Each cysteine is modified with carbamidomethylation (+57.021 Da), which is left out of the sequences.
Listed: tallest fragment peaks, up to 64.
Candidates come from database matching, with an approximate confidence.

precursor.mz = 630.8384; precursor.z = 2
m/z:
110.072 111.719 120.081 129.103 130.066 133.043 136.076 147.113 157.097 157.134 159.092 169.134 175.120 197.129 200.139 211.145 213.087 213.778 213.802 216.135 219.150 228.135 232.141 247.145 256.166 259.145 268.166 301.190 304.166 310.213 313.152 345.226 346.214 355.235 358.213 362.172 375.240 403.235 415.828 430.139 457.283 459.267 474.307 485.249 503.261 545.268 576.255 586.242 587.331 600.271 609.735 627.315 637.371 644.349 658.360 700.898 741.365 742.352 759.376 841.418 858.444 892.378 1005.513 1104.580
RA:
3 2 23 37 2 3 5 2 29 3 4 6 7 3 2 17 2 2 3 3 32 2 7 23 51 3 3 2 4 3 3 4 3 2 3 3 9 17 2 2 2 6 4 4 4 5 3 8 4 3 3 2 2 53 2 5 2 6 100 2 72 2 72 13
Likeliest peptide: GVVFVN[+0.9840]GQNLGR (90%); else GVVFVN[+0.9840]GQNIGR (10%)
I/L variants: identical fragment masses.
Mods: deamidation on N6 | Elemental formula: C55H89N17O17 | Precursor mass error: +0.0 ppm | Bond coverage: 10 of 11 | Residues the ladder does not order: G1-V2
Peak annotations for the leading candidate:
| m/z | ion |
|---|---|
| 175.120 | y1 +R |
| 232.141 | y2 +G |
| 345.226 | y3 +L |
| 459.267 | y4 +N |
| 587.331 | y5 +Q |
| 644.349 | y6 +G |
| 759.376 | y7 +N[+0.9840] |
| 858.444 | y8 +V |
| 1005.513 | y9 +F |
| 503.261 | y9++ |
| 1104.580 | y10 +V |
| 157.097 | b2 +GV |
| 256.166 | b3 +V |
| 403.235 | b4 +F |
| 742.352 | y7-NH3 |
| 841.418 | y8-NH3 |
| 129.103 | a2 |
| 375.240 | a4 |
| 200.139 | internal NL-CO |
| 219.150 | internal VF-CO |
| 228.135 | internal NL |
| 247.145 | internal VF |
| 346.214 | internal VVF |
| 362.172 | internal FVN[+0.9840] |
| 120.081 | F immonium |

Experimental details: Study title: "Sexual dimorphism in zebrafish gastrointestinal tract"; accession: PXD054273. Sample from Danio rerio. Recorded for this sample: material: gastrointestinal tract. The protease used was trypsin. Data were collected with HCD fragmentation on Q Exactive HF.